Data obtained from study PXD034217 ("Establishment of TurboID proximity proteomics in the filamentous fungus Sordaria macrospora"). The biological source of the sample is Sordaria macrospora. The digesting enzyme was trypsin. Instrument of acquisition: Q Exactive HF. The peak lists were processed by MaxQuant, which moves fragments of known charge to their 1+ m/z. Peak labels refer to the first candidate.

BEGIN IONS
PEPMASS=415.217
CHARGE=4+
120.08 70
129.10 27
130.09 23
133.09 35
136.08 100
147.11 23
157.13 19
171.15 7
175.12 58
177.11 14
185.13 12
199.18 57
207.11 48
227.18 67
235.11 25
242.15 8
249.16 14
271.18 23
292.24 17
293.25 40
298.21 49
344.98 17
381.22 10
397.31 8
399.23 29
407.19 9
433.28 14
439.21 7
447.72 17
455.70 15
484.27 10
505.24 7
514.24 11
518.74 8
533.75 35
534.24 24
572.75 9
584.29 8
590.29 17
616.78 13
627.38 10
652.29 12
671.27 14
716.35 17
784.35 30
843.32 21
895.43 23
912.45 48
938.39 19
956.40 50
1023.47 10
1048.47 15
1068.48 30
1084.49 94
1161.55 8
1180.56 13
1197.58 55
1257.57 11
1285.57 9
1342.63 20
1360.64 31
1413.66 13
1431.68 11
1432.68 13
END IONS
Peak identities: 147.11: y1, 514.24: y10++, 1084.49: y11, 1197.58: y12, 1360.64: y13, 1431.68: y14, 716.35: y14++, 227.18: b2, 298.21: b3, 784.35: b7, 129.10: y1-H2O, 130.09: y1-NH3, 505.24: y10-H2O++, 533.75: y11-H2O++, 534.24: y11-NH3++, 1180.56: y12-NH3, 590.29: y12-H2O++, 1342.63: y13-H2O, 1413.66: y14-H2O, 199.18: a2, 157.13: LA-CO internal, 185.13: LA internal, 207.11: AY-CO internal, 235.11: AY internal, 136.08: immonium Y, 1432.68: y14 iso1
Proposed sequence: LLAYLGDVAVNGSSIK with a calcium ion in place of two protons (+37.947 Da); the site is not settled - low, 40% or other - low, 60%
Observed mass: 1656.839 Da